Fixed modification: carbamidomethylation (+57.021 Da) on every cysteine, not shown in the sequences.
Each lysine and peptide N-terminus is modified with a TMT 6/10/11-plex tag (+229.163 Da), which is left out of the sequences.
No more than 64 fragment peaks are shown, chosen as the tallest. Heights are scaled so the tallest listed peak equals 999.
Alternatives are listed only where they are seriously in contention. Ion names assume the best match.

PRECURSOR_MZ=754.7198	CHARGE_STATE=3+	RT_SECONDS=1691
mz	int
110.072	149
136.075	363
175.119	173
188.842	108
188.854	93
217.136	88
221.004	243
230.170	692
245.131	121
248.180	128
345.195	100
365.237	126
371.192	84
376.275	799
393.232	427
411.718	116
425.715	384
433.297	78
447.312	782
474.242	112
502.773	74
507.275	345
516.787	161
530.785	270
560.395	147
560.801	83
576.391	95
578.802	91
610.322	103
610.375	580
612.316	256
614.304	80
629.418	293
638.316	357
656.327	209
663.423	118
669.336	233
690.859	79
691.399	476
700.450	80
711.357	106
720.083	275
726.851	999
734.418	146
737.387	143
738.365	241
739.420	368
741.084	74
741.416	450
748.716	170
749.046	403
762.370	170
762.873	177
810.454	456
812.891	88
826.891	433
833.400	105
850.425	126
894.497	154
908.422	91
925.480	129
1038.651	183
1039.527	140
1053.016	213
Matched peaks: 136.075 Y immonium | 230.170 whole tag | 345.195 b1+ | 376.275 y1+ | 425.715 b5++ | 447.312 y2+ | 474.242 b6++ | 530.785 b7++ | 610.375 y3+ | 612.316 b8++ | 669.336 b9++ | 726.851 b10++ | 739.420 y4+ | 748.716 precursor-H2O+++ | 749.046 precursor-NH3+++ | 762.370 b11++ | 762.873 y11-NH3++ | 810.454 y5+ | 826.891 b12++ | 833.400 b5-NH3+ | 850.425 b5+ | 908.422 b13++ | 925.480 y6+ | 1039.527 y7+
Ranking: {"DRYGEPLYNDAEYAK": "99%"}
Formula: C96[13C]8H154N22[15N]2O32; Theoretical neutral mass: 2261.1370 Da; Mass error: +0.2 ppm; Share of listed intensity explained: 55%; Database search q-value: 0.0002; Protein: ABC transporter substrate-binding protein (DQK91_15525, A0A6P1ZGX9); Protein positions: 263-277; Taxon: Oceanidesulfovibrio marinus; Neutral mass: 2261.138 Da

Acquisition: Source species: Oceanidesulfovibrio marinus. Cells lysed by sonication in 8 M urea; reduced, alkylated, trypsin digested; TMT labelled, pooled; high-pH reverse-phase fractionation; nanoLC-MS/MS on Q Exactive Plus, NSI positive mode, data-dependent acquisition. The sample: run type: fraction series; strain: CS1; material: cells. Digest: trypsin. Fragmentation: HCD; instrument: Q Exactive Plus.